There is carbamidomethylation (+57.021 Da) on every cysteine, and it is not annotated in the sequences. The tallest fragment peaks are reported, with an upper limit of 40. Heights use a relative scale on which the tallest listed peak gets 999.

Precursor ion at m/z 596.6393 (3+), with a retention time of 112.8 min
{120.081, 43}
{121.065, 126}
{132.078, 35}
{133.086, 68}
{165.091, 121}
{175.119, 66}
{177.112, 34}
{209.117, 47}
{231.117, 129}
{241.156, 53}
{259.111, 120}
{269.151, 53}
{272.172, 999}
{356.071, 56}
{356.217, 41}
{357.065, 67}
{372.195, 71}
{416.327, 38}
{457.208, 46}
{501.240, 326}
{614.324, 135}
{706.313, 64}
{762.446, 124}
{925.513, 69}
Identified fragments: 175.119 is y1+ +R | 272.172 is y2+ +P | 706.313 is y6+ | 259.111 is b2+ +[Delta:H(2)C(2)]-TM | 372.195 is b3+ +L | 501.240 is b4+ +E | 614.324 is b5+ +L | 231.117 is a2+ | 356.217 is int LEL | 120.081 is immonium F
What it could be:
1. [Delta:H(2)C(2)]-TMLELINQLDGFDPR (very likely, 85%)
Precursor mass error: +2.1 ppm
Share of listed intensity explained: 68%
Protein match: 26S proteasome regulatory subunit 7 (PSMC2, P35998)
Protein positions: 298-312
Neutral mass: 1786.896 Da
Order not fixed by the main ion series: T1-M2, I6-L9, D10-D13

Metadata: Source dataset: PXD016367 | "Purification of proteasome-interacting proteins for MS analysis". The sample originates from Homo sapiens. Sample conditions: strain: HCT116; material: cells; genotype: PSMD6-EGFP-3xFLAG knock-in (homozygous); treatment: formaldehyde cross-linking 0.2%; extract: anti-FLAG pull-down, FLAG peptide elution. Peptides were produced with trypsin as the protease. Fragmentation by HCD; spectra measured on Q Exactive.